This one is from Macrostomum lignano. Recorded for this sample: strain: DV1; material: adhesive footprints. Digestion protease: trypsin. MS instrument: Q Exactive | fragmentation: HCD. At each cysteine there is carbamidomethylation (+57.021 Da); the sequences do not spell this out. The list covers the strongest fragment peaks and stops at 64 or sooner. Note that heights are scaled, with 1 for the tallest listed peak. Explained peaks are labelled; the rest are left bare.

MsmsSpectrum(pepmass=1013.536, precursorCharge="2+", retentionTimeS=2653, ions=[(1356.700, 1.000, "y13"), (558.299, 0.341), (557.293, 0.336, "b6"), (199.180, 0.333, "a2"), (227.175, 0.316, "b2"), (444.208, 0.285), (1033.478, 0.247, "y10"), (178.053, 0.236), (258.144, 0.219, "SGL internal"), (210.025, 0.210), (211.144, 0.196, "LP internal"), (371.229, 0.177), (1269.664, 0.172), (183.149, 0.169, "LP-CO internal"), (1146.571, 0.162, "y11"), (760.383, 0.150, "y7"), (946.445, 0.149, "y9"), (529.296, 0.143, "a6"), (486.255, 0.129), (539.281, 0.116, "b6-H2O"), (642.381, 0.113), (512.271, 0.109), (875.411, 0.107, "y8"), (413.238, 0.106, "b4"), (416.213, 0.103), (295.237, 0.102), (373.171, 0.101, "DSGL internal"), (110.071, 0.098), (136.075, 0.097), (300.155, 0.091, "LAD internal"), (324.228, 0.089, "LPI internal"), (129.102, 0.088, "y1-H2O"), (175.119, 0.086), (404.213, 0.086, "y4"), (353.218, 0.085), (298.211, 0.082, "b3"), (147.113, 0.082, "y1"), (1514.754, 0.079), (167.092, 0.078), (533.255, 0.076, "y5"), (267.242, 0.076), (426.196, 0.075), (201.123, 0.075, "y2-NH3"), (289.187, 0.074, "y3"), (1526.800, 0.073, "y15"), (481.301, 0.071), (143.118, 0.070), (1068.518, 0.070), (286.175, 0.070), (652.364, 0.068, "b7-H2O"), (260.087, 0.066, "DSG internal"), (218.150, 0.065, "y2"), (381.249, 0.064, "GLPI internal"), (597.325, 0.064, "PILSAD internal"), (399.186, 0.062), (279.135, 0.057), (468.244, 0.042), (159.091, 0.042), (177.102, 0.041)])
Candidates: {"LLADSGLPILSADNLEDAAK": 0.99}
Chemical formula: C88H148N22O32; Intensity explained: 61%; Cleavages seen: 16 of 19; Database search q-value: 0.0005; Stretches of unproven order: P8-I9, N14-L15